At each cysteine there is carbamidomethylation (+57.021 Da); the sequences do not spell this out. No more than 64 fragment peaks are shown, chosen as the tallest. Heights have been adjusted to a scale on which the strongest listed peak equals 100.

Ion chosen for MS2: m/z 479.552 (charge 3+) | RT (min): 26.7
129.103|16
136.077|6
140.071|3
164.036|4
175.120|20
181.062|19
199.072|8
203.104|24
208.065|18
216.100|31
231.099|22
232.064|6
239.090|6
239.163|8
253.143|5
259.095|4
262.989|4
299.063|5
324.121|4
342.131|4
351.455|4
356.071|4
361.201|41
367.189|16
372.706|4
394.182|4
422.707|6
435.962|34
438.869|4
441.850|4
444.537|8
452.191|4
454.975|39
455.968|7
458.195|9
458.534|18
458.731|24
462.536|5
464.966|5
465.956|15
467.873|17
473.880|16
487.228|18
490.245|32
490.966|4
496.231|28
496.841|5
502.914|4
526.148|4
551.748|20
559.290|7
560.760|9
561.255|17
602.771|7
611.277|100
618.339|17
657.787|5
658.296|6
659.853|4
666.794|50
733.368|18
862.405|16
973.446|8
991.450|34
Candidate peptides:
1) SQTEEEDKEWR: confident
Formula: C59H89N17O25
Calculated mass: 1435.6216 Da
Intensity explained: 57%
Protein: Cilia- and flagella-associated protein 46 (CFAP46, Q8IYW2)
Measured neutral mass: 1435.634 Da
Order not fixed by the main ion series: S1-Q2, T3-E4
Annotation: {"175.12": "y1+", "361.20": "y2+", "490.25": "y3+", "618.34": "y4+", "733.37": "y5+", "367.19": "y5++", "862.41": "y6+", "991.45": "y7+", "496.23": "y7++", "611.28": "y9++", "216.10": "b2+", "422.71": "y6-H2O++", "973.45": "y7-H2O+", "487.23": "y7-H2O++", "551.75": "y8-H2O++", "666.79": "y10-NH3++", "199.07": "b2-NH3+", "473.88": "prec-NH3+++", "203.10": "internal-TE-CO", "231.10": "internal-TE", "259.10": "internal-EE"}

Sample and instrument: The origin of the sample is Homo sapiens. For these spectra the fragmentation method was HCD.